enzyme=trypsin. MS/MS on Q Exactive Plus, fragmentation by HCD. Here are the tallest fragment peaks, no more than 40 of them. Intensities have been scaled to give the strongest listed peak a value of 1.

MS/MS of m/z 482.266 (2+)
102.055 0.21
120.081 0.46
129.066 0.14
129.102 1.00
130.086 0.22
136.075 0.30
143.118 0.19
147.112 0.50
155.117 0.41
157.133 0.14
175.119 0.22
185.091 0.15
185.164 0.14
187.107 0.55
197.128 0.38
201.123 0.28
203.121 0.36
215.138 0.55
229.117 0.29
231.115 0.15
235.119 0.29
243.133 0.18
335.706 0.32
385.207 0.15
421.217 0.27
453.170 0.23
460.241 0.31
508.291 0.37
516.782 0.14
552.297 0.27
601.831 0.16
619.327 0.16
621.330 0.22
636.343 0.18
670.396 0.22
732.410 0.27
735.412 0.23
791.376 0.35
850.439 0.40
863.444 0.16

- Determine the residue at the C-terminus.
  Arginine [R].

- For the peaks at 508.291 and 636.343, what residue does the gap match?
  A residue mass of 128.059, that of glutamine (Q), matches the observed gap of 128.052.

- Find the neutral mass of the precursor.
  Evaluating 2 × (m/z − 1.00728) gives 962.517 Da.

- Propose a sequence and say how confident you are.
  {"IDVQYLGR": "high"}

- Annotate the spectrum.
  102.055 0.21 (n/a)
120.081 0.46 (n/a)
129.066 0.14 (n/a)
129.102 1.00 (n/a)
130.086 0.22 (n/a)
136.075 0.30 (imm(Y))
143.118 0.19 (n/a)
147.112 0.50 (n/a)
155.117 0.41 (n/a)
157.133 0.14 (n/a)
175.119 0.22 (y1)
185.091 0.15 (n/a)
185.164 0.14 (n/a)
187.107 0.55 (n/a)
197.128 0.38 (n/a)
201.123 0.28 (a2)
203.121 0.36 (n/a)
215.138 0.55 (n/a)
229.117 0.29 (b2)
231.115 0.15 (n/a)
235.119 0.29 (n/a)
243.133 0.18 (n/a)
335.706 0.32 (n/a)
385.207 0.15 (n/a)
421.217 0.27 (n/a)
453.170 0.23 (n/a)
460.241 0.31 (n/a)
508.291 0.37 (y4)
516.782 0.14 (n/a)
552.297 0.27 (n/a)
601.831 0.16 (n/a)
619.327 0.16 (n/a)
621.330 0.22 (n/a)
636.343 0.18 (y5)
670.396 0.22 (n/a)
732.410 0.27 (n/a)
735.412 0.23 (y6)
791.376 0.35 (n/a)
850.439 0.40 (y7)
863.444 0.16 (n/a)